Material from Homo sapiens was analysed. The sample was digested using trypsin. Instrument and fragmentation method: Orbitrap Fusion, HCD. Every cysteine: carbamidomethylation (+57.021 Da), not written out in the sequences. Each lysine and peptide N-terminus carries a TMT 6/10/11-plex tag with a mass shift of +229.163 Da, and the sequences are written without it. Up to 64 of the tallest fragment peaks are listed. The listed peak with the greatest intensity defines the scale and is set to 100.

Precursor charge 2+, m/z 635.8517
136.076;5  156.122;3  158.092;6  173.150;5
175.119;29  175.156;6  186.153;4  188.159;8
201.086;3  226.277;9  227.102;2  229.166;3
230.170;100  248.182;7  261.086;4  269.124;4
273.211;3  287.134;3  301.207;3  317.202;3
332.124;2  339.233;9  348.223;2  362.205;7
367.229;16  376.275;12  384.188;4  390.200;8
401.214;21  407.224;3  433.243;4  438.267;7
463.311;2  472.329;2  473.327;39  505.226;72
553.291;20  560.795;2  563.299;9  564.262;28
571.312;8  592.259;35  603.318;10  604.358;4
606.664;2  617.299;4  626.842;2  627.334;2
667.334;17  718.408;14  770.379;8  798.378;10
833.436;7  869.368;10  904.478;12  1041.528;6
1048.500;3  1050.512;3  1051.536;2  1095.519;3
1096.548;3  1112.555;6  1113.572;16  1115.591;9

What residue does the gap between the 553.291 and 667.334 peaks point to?
The distance between the peaks is 114.043, which fits the residue mass of asparagine (N), 114.043.

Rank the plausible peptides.
HADNMPK (secure, 99%)

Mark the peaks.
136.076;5[?]  156.122;3[?]  158.092;6[?]  173.150;5[?]
175.119;29[?]  175.156;6[?]  186.153;4[?]  188.159;8[?]
201.086;3[?]  226.277;9[?]  227.102;2[?]  229.166;3[?]
230.170;100[tag ion]  248.182;7[?]  261.086;4[?]  269.124;4[?]
273.211;3[?]  287.134;3[?]  301.207;3[?]  317.202;3[?]
332.124;2[?]  339.233;9[a1]  348.223;2[?]  362.205;7[?]
367.229;16[b1]  376.275;12[y1]  384.188;4[?]  390.200;8[?]
401.214;21[?]  407.224;3[?]  433.243;4[?]  438.267;7[b2]
463.311;2[?]  472.329;2[?]  473.327;39[y2]  505.226;72[?]
553.291;20[b3]  560.795;2[?]  563.299;9[?]  564.262;28[?]
571.312;8[?]  592.259;35[?]  603.318;10[?]  604.358;4[?]
606.664;2[?]  617.299;4[?]  626.842;2[p-H2O++]  627.334;2[p-NH3++]
667.334;17[b4]  718.408;14[y4]  770.379;8[a5]  798.378;10[b5]
833.436;7[y5]  869.368;10[?]  904.478;12[y6]  1041.528;6[?]
1048.500;3[?]  1050.512;3[?]  1051.536;2[?]  1095.519;3[?]
1096.548;3[?]  1112.555;6[?]  1113.572;16[?]  1115.591;9[?]

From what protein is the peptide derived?
Nck-associated protein 1 (NCKAP1, Q9Y2A7), residues 388 to 394.

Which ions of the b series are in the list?
b1, b2, b3, b4 and b5.

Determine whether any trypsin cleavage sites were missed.
Count: 0.

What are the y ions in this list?
y1, y2, y4, y5 and y6.